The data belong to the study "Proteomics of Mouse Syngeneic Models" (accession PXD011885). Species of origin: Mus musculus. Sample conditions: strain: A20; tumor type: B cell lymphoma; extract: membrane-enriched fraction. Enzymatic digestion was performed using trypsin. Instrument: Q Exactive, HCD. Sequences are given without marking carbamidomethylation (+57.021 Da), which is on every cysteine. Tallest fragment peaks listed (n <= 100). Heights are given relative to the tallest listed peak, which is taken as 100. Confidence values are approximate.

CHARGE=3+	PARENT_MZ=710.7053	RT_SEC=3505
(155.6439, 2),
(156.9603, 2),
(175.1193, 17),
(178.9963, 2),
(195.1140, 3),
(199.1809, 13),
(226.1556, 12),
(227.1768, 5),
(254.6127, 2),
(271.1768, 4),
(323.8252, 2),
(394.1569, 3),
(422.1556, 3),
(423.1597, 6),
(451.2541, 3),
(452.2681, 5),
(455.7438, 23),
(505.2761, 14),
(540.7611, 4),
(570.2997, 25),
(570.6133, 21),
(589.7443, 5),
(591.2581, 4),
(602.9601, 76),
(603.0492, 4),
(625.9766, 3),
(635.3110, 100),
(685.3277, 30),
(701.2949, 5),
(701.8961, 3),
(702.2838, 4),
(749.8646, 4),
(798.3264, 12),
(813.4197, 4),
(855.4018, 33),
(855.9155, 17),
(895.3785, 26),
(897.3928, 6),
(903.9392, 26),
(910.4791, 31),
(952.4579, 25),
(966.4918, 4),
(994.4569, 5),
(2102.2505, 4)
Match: ILPPPDSQSADVPKN(deam)GSPGPR (0.90)
Elemental formula: C92H148N26O32 | Mass error: +8.8 ppm | Protein: Gag protein (gag, Q7TQ39) | Protein positions: 528-548 | Observed mass: 2129.094 Da
Matched peaks: 175.1193 y1 +R, 570.2997 y6, 685.3277 y7 +N(deam), 813.4197 y8 +K, 910.4791 y9 +P, 455.7438 y9^2+, 505.2761 y10^2+ +V, 855.4018 y17^2+, 903.9392 y18^2+ +P, 602.9601 y18^3+, 952.4579 y19^2+ +P, 635.3110 y19^3+, 227.1768 b2 +IL, 199.1809 a2, 195.1140 internal-PP, 226.1556 internal-PK